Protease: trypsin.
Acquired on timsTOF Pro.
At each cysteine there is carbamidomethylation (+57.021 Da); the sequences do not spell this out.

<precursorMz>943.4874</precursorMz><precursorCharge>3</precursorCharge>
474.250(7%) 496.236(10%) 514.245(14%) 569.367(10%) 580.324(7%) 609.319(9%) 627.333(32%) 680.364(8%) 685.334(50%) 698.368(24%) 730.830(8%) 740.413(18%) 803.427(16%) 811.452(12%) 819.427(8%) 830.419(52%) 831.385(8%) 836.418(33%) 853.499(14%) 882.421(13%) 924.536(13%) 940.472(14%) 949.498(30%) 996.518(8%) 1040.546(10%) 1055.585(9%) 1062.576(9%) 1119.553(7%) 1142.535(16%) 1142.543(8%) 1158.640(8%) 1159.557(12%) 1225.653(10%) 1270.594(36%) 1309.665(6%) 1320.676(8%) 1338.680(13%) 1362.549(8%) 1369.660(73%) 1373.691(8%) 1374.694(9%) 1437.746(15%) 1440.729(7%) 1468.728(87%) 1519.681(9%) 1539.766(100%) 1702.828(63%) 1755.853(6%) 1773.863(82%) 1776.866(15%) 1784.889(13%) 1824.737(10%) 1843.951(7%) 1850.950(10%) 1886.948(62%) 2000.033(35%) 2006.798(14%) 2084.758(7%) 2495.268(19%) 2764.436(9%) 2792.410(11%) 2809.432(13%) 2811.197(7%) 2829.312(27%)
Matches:
1. IDKLVEDLDQSTVM[Oxidation]YLISYIYYK (0.90)
PTMs: oxidation on M14
Mass error: +5.7 ppm
Explained intensity: 13%
From protein: Thyroxine-binding globulin (LOC116057271, A0A8D0DH66)
Protein positions: 204-226
Measured neutral mass: 2827.440 Da
Fragment assignments: 830.419 y13++; 836.418 y6; 949.498 y7; 940.472 b16++; 1225.653 y9; 1040.546 b18++; 569.367 b5; 1062.576 y8